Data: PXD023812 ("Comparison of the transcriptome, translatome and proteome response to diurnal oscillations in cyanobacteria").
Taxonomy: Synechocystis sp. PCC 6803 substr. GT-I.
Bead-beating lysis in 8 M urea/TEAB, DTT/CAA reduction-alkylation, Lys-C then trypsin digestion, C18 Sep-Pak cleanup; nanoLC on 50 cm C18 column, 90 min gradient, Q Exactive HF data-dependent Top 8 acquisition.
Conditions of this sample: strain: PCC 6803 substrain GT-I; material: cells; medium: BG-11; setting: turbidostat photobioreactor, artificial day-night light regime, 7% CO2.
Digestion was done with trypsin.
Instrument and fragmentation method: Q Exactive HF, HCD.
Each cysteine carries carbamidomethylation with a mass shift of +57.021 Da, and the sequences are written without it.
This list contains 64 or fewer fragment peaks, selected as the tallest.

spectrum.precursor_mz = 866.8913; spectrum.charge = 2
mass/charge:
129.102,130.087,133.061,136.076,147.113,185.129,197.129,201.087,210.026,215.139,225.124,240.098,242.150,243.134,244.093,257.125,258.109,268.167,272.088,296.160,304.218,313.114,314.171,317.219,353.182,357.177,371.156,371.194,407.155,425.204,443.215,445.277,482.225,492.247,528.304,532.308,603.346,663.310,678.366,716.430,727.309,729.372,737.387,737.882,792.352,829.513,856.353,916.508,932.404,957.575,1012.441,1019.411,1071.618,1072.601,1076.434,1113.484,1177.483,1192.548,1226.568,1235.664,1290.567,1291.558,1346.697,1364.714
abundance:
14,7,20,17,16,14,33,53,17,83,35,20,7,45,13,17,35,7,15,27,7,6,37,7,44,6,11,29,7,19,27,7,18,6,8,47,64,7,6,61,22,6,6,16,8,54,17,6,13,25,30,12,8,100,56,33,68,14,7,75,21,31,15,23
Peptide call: ELAELTGYEGNM[+15.9949]DFK (0.99)
Calculated monoisotopic mass: 1731.7662 Da
Precursor error: +1.1 ppm
Share of listed intensity explained: 39%
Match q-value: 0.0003
Observed mass: 1731.768 Da
Annotation: [(147.11, "y1 +K"), (727.31, "y6"), (856.35, "y7 +E"), (1019.41, "y8 +Y"), (1076.43, "y9 +G"), (1177.48, "y10 +T"), (1290.57, "y11 +L"), (243.13, "b2 +EL"), (314.17, "b3 +A"), (443.22, "b4 +E"), (129.10, "y1-H2O"), (130.09, "y1-NH3"), (492.25, "y4-CH4SO"), (663.31, "y6-CH4SO"), (792.35, "y7-CH4SO"), (1012.44, "y9-CH4SO"), (1113.48, "y10-CH4SO"), (1226.57, "y11-CH4SO"), (225.12, "b2-H2O"), (296.16, "b3-H2O"), (425.20, "b4-H2O"), (215.14, "a2"), (407.16, "GYEG internal"), (136.08, "Imm-Y")]
Looks chimeric with: EIQQYNQILASQGLK (2+), giving y3 317.22, b3 371.19, y4 445.28, y5 532.31, y6 603.35, y7 716.43, y8 829.51, y9 957.58, y10 1071.62